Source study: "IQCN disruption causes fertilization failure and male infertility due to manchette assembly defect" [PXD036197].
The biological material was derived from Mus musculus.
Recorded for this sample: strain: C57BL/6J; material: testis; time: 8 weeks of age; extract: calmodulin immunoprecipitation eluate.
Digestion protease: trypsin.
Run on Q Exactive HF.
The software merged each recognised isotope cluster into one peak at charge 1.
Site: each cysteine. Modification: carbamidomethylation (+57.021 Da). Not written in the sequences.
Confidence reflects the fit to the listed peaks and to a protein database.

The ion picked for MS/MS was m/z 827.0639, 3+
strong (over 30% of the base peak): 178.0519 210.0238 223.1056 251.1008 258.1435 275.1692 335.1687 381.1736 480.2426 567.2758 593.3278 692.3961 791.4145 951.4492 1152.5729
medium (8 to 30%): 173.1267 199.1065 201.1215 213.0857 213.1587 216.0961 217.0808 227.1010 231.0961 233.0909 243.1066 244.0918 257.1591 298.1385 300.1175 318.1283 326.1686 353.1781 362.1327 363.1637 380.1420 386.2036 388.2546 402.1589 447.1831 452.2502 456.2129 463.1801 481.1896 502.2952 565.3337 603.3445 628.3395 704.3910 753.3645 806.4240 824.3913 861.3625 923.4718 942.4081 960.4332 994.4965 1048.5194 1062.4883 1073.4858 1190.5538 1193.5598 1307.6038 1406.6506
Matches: {"YSETPGPEVIVNNQCSTTNLQK": 0.99}
PTMs: only the fixed ones
Chemical formula: C104H167N29O39S
Precursor error: +0.1 ppm
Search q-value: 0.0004
Protein match: A-kinase anchor protein 4 (Akap4, Q60662)
Protein positions: 746-767
Organism: Mus musculus
Neutral mass: 2478.170 Da
Cleavage: one end was not made by the enzyme
Residues the ladder does not order: Y1-S2, P5-E8, N13-Q14, Q21-K22
Assignments:
a2+: 223.1056
b2-H2O+: 233.0909
b2+: 251.1008
y2-H2O+: 257.1591
y2-NH3+: 258.1435
y2+: 275.1692
int. SET-H2O: 300.1175
int. SET: 318.1283
int. PEV: 326.1686
int. TPGP: 353.1781
b3-H2O+: 362.1327
b3+: 380.1420
int. PGPE: 381.1736
y3+: 388.2546
b4-H2O+: 463.1801
int. PGPEV: 480.2426
b4+: 481.1896
y4+: 502.2952
int. PGPEVI: 593.3278
y5+: 603.3445
y6+: 704.3910
y7+: 791.4145
b8+: 861.3625
b9-H2O+: 942.4081
y8+: 951.4492
b9+: 960.4332
y9-NH3+: 1062.4883
y10+: 1193.5598
y11+: 1307.6038
y12+: 1406.6506